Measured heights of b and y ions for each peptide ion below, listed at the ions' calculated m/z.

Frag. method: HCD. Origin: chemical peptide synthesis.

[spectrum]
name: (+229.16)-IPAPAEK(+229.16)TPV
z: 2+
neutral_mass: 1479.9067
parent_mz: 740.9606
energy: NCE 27
#Mass | Relative intensity | annotation
215.1390 | 2 | y2
343.2543 | 100 | b1
440.3070 | 1 | b2
485.7922 | 10 | y7++
511.3441 | 11 | b3
569.8371 | 21 | y9++
583.3709 | 5 | b7++
633.8947 | 29 | b8++
673.4446 | 3 | y4
808.4766 | 2 | b6
970.5771 | 10 | y7
1041.6141 | 1 | y8
1138.6670 | 72 | y9

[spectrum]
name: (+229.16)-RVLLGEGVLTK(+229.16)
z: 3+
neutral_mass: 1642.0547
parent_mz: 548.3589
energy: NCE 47
#Mass | Relative intensity | annotation
193.6393 | 18 | b1++
243.1735 | 5 | b2++
299.7155 | 10 | b3++
356.2576 | 4 | b4++
376.2757 | 60 | y1
384.7683 | 12 | b5++
386.2713 | 17 | b1
449.2896 | 39 | b6++
477.3234 | 100 | y2
477.8003 | 51 | b7++
485.3397 | 6 | b2
527.3345 | 7 | b8++
583.8766 | 2 | b9++
590.4075 | 46 | y3
598.4238 | 7 | b3
689.4759 | 3 | y4
711.5079 | 3 | b4
746.4974 | 6 | y5
768.5293 | 6 | b5
897.5719 | 14 | b6
932.5614 | 2 | y7
954.5934 | 26 | b7
1053.6617 | 4 | b8
1166.7458 | 1 | b9

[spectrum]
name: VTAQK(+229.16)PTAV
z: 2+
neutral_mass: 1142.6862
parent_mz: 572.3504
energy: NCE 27
#Mass | Relative intensity | annotation
201.1234 | 16 | b2
379.2421 | 15 | b5++
387.2238 | 100 | y4
400.2191 | 4 | b4
427.7685 | 5 | b6++
436.7738 | 7 | y6++
472.2923 | 20 | y7++
478.2923 | 12 | b7++
513.8109 | 49 | b8++
522.8162 | 13 | y8++
744.4817 | 25 | y5
757.4769 | 95 | b5
872.5403 | 13 | y6
943.5774 | 18 | y7

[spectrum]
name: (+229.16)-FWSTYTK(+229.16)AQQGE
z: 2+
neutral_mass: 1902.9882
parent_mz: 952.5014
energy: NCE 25
#Mass | Relative intensity | annotation
205.0819 | 2 | y2
333.1405 | 6 | y3
377.2386 | 49 | b1
461.1991 | 5 | y4
532.2361 | 5 | y5
563.3179 | 30 | b2
650.3500 | 16 | b3
686.8869 | 35 | b7++
722.4055 | 28 | b8++
751.3976 | 15 | b4
764.3857 | 5 | y11++
786.4348 | 69 | b9++
850.4641 | 100 | b10++
878.9748 | 41 | b11++
889.4941 | 13 | y6
914.4610 | 14 | b5
990.5417 | 16 | y7
1015.5087 | 8 | b6
1153.6051 | 11 | y8
1254.6527 | 10 | y9
1341.6848 | 19 | y10
1372.7666 | 4 | b7
1443.8037 | 5 | b8
1527.7640 | 19 | y11

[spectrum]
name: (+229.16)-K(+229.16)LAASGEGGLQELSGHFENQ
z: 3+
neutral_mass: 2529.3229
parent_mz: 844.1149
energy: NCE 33
#Mass | Relative intensity | annotation
147.0764 | 18 | y1
261.1194 | 11 | y2
294.2177 | 4 | b1++
350.7597 | 8 | b2++
386.2783 | 21 | b3++
421.7968 | 18 | b4++
465.3128 | 15 | b5++
493.8236 | 11 | b6++
537.2303 | 5 | y4
558.3448 | 53 | b7++
586.8556 | 19 | b8++
615.3663 | 70 | b9++
671.9084 | 48 | b10++
674.2892 | 11 | y5
700.5121 | 1 | b2
731.3107 | 11 | y6
735.9377 | 67 | b11++
771.5493 | 4 | b3
800.4590 | 100 | b12++
818.3428 | 12 | y7
842.5864 | 7 | b4
857.0010 | 40 | b13++
900.5170 | 21 | b14++
929.0277 | 26 | b15++
931.4268 | 7 | y8
986.6399 | 3 | b6
997.5572 | 7 | b16++
1060.4694 | 4 | y9
1115.6825 | 7 | b7
1135.6127 | 4 | b18++
1192.6342 | 3 | b19++
1229.7255 | 5 | b9
1342.8094 | 4 | b10
1470.8680 | 3 | b11

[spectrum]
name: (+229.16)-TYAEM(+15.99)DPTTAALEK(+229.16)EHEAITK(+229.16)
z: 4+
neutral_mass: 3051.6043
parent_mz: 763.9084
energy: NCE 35
#Mass | Relative intensity | annotation
331.2179 | 16 | b1
376.2757 | 93 | y1
464.2767 | 7 | y6++
477.3234 | 57 | y2
494.2812 | 32 | b2
565.3184 | 48 | b3
590.4075 | 25 | y3
633.7032 | 5 | y13+++
661.4446 | 58 | y4
694.3609 | 86 | b4
699.7367 | 11 | y15+++
707.4269 | 26 | y8++
771.9482 | 33 | y9++
790.4872 | 37 | y5
828.4902 | 49 | y10++
841.3963 | 20 | b5
864.0088 | 49 | y11++
899.5273 | 57 | y12++
927.5461 | 24 | y6
950.0512 | 44 | y13++
956.4233 | 100 | b6
1000.5751 | 22 | y14++
1049.1014 | 23 | y15++
1056.5887 | 15 | y7
1063.5400 | 14 | b15++

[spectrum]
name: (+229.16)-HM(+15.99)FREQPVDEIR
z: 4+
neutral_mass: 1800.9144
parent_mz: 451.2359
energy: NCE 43
#Mass | Relative intensity | annotation
175.1190 | 71 | y1
184.1182 | 26 | b1++
257.6359 | 7 | b2++
273.1495 | 1 | b4+++
288.2030 | 100 | y2
316.1637 | 5 | b5+++
331.1701 | 2 | b3++
358.8499 | 6 | b6+++
367.2291 | 53 | b1
409.2207 | 17 | b4++
417.2456 | 46 | y3
473.7419 | 36 | b5++
514.2645 | 8 | b2
532.2725 | 92 | y4
537.7712 | 52 | b6++
631.3409 | 12 | y5
661.3329 | 3 | b3
728.3937 | 4 | y6

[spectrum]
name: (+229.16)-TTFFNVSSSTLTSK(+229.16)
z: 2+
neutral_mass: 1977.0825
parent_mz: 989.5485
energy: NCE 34
#Mass | Relative intensity | annotation
331.2179 | 49 | b1
376.2757 | 51 | y1
432.2656 | 52 | b2
463.3078 | 59 | y2
564.3555 | 62 | y3
579.3340 | 69 | b3
677.4395 | 32 | y4
726.4024 | 55 | b4
778.4872 | 22 | y5
840.4453 | 81 | b5
865.5192 | 21 | y6
939.5137 | 67 | b6
952.5513 | 37 | y7
1026.5458 | 31 | b7
1039.5833 | 100 | y8
1113.5778 | 12 | b8
1138.6517 | 28 | y9
1200.6099 | 11 | b9
1252.6946 | 40 | y10
1301.6575 | 12 | b10
1399.7631 | 31 | y11
1414.7416 | 15 | b11
1515.7892 | 9 | b12
1546.8314 | 18 | y12
1647.8792 | 13 | y13

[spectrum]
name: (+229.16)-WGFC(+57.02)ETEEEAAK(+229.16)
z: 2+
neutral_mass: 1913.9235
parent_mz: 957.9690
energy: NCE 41
#Mass | Relative intensity | annotation
376.2757 | 100 | y1
416.2495 | 71 | b1
447.3128 | 56 | y2
473.2710 | 55 | b2
518.3500 | 51 | y3
620.3394 | 40 | b3
647.3926 | 24 | y4
776.4351 | 22 | y5
780.3701 | 27 | b4
905.4777 | 14 | y6
909.4127 | 34 | b5
1006.5255 | 17 | y7
1010.4603 | 19 | b6
1135.5680 | 7 | y8
1139.5029 | 24 | b7
1268.5455 | 22 | b8
1295.5986 | 5 | y9
1397.5881 | 17 | b9
1468.6252 | 7 | b10
1499.6886 | 6 | y11
1539.6624 | 3 | b11

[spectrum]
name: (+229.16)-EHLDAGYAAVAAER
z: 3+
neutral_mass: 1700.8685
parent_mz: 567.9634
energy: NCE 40
#Mass | Relative intensity | annotation
175.1190 | 22 | y1
248.6395 | 14 | b2++
304.1616 | 4 | y2
305.1815 | 10 | b3++
359.2128 | 25 | b1
362.6950 | 100 | b4++
375.1987 | 14 | y3
398.2136 | 29 | b5++
426.7243 | 88 | b6++
446.2358 | 33 | y4
496.2717 | 75 | b2
508.2560 | 10 | b7++
543.7745 | 5 | b8++
545.3042 | 29 | y5
609.3558 | 10 | b3
616.3413 | 42 | y6
687.3784 | 41 | y7
724.3827 | 18 | b4
795.4199 | 6 | b5
850.4418 | 10 | y8
852.4413 | 25 | b6
907.4632 | 8 | y9
978.5003 | 6 | y10
1015.5046 | 2 | b7
1093.5272 | 4 | y11

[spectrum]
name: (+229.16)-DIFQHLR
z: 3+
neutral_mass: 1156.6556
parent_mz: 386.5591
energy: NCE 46
#Mass | Relative intensity | annotation
175.1190 | 26 | y1
213.1346 | 2 | y3++
288.2030 | 12 | y2
345.1971 | 100 | b1
425.2619 | 5 | y3
458.2812 | 11 | b2
553.3205 | 1 | y4
605.3496 | 1 | b3

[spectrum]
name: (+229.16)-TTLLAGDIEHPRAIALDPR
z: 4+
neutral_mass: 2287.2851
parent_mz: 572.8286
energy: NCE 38
#Mass | Relative intensity | annotation
175.1190 | 24 | y1
272.1717 | 100 | y2
331.2179 | 6 | b1
432.2656 | 27 | b2
545.3496 | 40 | b3
573.3306 | 2 | y10++
658.4337 | 17 | b4
729.4708 | 3 | b5
786.4922 | 1 | b6
901.5192 | 10 | b7
1143.6459 | 1 | b9

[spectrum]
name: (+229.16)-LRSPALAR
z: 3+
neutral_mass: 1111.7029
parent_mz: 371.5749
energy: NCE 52
#Mass | Relative intensity | annotation
175.1190 | 100 | y1
246.1561 | 17 | y2
250.1813 | 21 | b2++
293.6974 | 6 | b3++
343.2543 | 28 | b1
359.2401 | 8 | y3
430.2773 | 18 | y4
527.3300 | 6 | y5
614.3621 | 3 | y6

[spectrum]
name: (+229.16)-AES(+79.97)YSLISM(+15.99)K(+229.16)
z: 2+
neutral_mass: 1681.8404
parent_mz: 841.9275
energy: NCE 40
#Mass | Relative intensity | annotation
301.2073 | 100 | b1
376.2757 | 99 | y1
430.2499 | 90 | b2
610.3431 | 11 | y3